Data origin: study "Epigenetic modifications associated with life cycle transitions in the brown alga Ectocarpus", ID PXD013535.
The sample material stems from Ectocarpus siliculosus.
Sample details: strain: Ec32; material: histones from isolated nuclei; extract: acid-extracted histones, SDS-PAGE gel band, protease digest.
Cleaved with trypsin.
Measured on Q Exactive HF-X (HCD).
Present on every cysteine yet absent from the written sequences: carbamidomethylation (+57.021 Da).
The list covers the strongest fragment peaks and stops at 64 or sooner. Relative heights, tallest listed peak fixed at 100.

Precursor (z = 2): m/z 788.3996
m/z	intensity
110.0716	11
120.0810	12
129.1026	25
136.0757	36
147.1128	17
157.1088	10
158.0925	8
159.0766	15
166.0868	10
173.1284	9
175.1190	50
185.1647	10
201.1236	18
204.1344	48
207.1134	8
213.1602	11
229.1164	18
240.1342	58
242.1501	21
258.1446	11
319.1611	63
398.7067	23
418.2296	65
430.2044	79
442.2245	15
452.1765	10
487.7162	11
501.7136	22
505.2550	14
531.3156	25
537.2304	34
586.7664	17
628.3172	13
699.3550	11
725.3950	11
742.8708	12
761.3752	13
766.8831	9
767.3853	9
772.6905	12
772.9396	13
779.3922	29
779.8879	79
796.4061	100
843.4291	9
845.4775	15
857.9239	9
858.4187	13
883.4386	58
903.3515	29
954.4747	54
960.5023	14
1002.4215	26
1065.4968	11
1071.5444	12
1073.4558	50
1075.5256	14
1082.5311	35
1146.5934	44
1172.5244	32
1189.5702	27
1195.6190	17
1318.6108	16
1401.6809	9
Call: RTGDSIGGVVECVAR
Reliability: good, 90%
Next best: none
Molecular formula: C63H110N22O23S | Monoisotopic mass: 1574.7835 Da | Precursor mass error: +0.7 ppm | Matched intensity: 26% | From protein: chorismate synthase (Esi_0031_0082, D8LKW5) | Organism: Ectocarpus siliculosus | Precursor neutral mass: 1574.785 Da
Assignments: 175.1190 = y1+, 505.2550 = y4+, 1146.5934 = y11+, 430.2044 = b4+, 843.4291 = b9+, 1071.5444 = b11+, 1401.6809 = b14+, 157.1088 = y1-H2O+, 158.0925 = y1-NH3+, 779.3922 = prec-H2O++, 779.8879 = prec-NH3++, 240.1342 = int SIG-H2O, 258.1446 = int SIG